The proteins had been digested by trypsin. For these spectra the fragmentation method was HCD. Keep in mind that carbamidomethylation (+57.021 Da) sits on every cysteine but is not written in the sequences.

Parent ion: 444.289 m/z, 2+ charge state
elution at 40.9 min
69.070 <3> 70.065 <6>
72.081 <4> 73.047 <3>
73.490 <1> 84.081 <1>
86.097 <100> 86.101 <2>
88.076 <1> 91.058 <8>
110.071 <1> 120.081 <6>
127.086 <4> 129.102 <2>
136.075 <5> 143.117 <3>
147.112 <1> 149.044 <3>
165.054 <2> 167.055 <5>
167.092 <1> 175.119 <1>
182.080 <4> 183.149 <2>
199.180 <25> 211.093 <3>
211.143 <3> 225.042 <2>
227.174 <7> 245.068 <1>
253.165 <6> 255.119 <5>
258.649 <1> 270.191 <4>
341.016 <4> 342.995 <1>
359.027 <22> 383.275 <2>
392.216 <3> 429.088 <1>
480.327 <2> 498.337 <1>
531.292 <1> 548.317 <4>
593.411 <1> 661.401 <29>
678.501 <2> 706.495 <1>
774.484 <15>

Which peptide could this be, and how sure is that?
ILIRPLY (very high, 99%)

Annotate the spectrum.
- 86.097: immonium L/I
- 661.401: y5
- 199.180: a2
- 774.484: y6
- 227.174: b2
- 70.065: immonium P
- 136.075: immonium Y
- 182.080: y1
- 270.191: int(IR)
- 548.317: y4
- 392.216: y3
- 211.143: int(PL)
- 383.275: int(LIR)
- 183.149: int(PL-CO)
- 678.501: a6
- 480.327: int(LIRP)
- 706.495: b6
- 531.292: y4-NH3
- 593.411: b5

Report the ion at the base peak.
m/z 86.097 is identified as immonium L/I, representing the immonium ion of leucine or isoleucine.

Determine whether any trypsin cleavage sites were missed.
No.

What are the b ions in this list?
b2, b5 and b6.

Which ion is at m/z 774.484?
m/z 774.484 = y6; the last 6 residues (LIRPLY), charge 1+.